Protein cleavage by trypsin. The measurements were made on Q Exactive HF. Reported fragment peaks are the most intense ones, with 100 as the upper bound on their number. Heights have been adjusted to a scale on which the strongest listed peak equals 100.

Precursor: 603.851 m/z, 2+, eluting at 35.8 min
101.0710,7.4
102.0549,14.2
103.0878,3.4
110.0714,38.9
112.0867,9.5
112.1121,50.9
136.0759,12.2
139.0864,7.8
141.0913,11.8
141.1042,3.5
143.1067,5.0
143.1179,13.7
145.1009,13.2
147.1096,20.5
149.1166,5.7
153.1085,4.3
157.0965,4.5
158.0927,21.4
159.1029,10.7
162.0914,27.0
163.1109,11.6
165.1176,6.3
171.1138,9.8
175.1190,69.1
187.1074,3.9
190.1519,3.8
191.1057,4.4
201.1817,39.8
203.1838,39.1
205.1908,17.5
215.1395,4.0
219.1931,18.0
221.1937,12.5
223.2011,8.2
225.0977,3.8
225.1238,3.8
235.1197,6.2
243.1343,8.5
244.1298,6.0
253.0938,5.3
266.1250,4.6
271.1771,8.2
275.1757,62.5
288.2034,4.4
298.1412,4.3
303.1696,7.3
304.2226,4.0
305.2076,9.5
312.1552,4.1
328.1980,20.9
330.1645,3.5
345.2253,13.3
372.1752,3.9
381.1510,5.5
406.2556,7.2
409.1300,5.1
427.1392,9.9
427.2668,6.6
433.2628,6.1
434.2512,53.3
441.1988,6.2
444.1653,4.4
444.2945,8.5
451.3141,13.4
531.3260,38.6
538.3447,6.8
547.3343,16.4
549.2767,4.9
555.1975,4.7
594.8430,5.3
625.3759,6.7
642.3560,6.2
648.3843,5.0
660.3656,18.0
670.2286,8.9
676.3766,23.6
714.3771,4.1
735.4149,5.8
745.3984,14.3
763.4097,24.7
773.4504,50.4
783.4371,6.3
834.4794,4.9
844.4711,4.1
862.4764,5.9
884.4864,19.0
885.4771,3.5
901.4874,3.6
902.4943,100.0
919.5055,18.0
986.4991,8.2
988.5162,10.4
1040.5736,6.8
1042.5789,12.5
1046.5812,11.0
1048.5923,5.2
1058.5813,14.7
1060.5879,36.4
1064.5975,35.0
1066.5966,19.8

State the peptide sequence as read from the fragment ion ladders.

The precursor ion (m/z 603.851, charge 2+) has a neutral mass of 1205.687 Da.

The y series is read from the C-terminus and starts from water plus a proton (19.018):
y1 175.1190: +156.1012 = R
y2 288.2034: +113.0844 = L/I
y3 345.2253: +57.0219 = G
y4 444.2945: +99.0692 = V
y5 531.3260: +87.0315 = S
y6 660.3656: +129.0396 = E
y7 773.4504: +113.0848 = L/I
From the last y ion up to MH+: 433.24 = E with the terminal +304.21

Take a proton (1.007) as the start and read the b series from the N-terminus:
b1 434.2512: +433.2439 = E with the terminal +304.21
b2 547.3343: +113.0831 = L/I
b3 676.3766: +129.0423 = E
b4 763.4097: +87.0331 = S
b5 862.4764: +99.0667 = V
b6 919.5055: +57.0291 = G
Between the last b ion and the whole peptide (MH+ - H2O): 269.18 = tentatively L/I + R, order unknown

Match: [+304.2054]-ELESVGIR, calculated mass 1205.692 Da. Telling L from I takes more than these masses.

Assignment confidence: confident
Peak labels:
102.0549,imm. E
112.0867,imm. R-NH3
158.0927,y1-NH3
175.1190,y1
244.1298,internal SVG
271.1771,y2-NH3
288.2034,y2
312.1552,internal LES-H2O
328.1980,y3-NH3
330.1645,internal LES
345.2253,y3
406.2556,a1
427.2668,y4-NH3
434.2512,b1
444.2945,y4
531.3260,y5
547.3343,b2
594.8430,p-H2O 2+
642.3560,y6-H2O
648.3843,a3
660.3656,y6
676.3766,b3
735.4149,a4
745.3984,b4-H2O
763.4097,b4
773.4504,y7
844.4711,b5-H2O
862.4764,b5
901.4874,b6-H2O
919.5055,b6